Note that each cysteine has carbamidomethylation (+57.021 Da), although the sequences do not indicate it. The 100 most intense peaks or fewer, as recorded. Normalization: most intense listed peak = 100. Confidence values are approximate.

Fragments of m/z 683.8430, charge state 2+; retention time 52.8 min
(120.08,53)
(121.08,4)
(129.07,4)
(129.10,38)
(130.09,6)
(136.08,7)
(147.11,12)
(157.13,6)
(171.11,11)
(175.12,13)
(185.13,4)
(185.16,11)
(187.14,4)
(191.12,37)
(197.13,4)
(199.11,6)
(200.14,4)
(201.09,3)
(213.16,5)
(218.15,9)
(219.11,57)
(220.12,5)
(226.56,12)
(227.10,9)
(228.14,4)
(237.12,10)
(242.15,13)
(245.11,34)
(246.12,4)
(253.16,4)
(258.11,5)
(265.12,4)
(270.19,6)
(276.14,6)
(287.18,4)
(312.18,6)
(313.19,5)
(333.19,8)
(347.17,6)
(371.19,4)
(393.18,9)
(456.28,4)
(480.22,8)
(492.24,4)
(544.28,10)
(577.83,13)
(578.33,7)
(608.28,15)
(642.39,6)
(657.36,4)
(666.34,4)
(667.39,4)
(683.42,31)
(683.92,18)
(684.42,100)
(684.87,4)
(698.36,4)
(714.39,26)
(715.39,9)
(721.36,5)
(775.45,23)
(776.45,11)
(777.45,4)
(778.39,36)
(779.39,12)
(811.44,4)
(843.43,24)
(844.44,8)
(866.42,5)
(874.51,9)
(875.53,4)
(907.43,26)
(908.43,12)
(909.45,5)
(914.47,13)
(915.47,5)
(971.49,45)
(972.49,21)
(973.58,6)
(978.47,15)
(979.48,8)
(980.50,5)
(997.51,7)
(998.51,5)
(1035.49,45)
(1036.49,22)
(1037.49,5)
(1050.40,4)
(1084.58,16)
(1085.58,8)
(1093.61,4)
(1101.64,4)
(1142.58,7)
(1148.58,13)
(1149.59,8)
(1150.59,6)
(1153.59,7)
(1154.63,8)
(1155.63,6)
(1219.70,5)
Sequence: FALGAEGIQM(ox)GTR
Confidence: near certain, 99%
Other candidates: none
Elemental formula: C58H95N17O19S
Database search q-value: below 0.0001
Source protein: Enoyl-(Acyl-carrier-protein) reductase II (Ferpe_0889, H9UBV8)
Taxon: Fervidobacterium pennivorans
Neutral mass: 1365.671 Da
Termini: one end was not made by the enzyme
Order taken from the database: F1-A2, G11-T12
Explained peaks:
* 175.12 = y1
* 333.19 = y3
* 480.22 = y4
* 608.28 = y5
* 721.36 = y6
* 778.39 = y7
* 907.43 = y8
* 978.47 = y9
* 1035.49 = y10
* 1148.58 = y11
* 219.11 = b2
* 544.28 = y5-CH4SO
* 657.36 = y6-CH4SO
* 714.39 = y7-CH4SO
* 843.43 = y8-CH4SO
* 914.47 = y9-CH4SO
* 971.49 = y10-CH4SO
* 1084.58 = y11-CH4SO
* 191.12 = a2
* 242.15 = ALG internal
* 258.11 = GAE internal
* 313.19 = ALGA internal
* 371.19 = LGAE internal
* 120.08 = Imm-F
* 121.08 = Imm-F iso1
* 220.12 = b2 iso1
* 715.39 = y7-CH4SO iso1
* 779.39 = y7 iso1
* 844.44 = y8-CH4SO iso1
* 908.43 = y8 iso1
* 915.47 = y9-CH4SO iso1
* 972.49 = y10-CH4SO iso1
* 979.48 = y9 iso1
* 1036.49 = y10 iso1
* 1037.49 = y10 iso2
* 1085.58 = y11-CH4SO iso1
* 1149.59 = y11 iso1
* 1150.59 = y11 iso2

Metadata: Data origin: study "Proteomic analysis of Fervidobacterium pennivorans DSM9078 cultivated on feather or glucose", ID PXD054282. Species: Fervidobacterium pennivorans DSM 9078. The study asks which enzymes the thermophilic anaerobe Fervidobacterium pennivorans DSM 9078 uses to degrade chicken feather keratin. Cells were grown with feather or glucose as the sole carbon source, and both the cellular proteome and the exoproteome were analysed by label-free shotgun proteomics. Experimental condition: strain: DSM 9078; genome: CP003260. Protease used: trypsin. The instrument used was Orbitrap Exploris 480.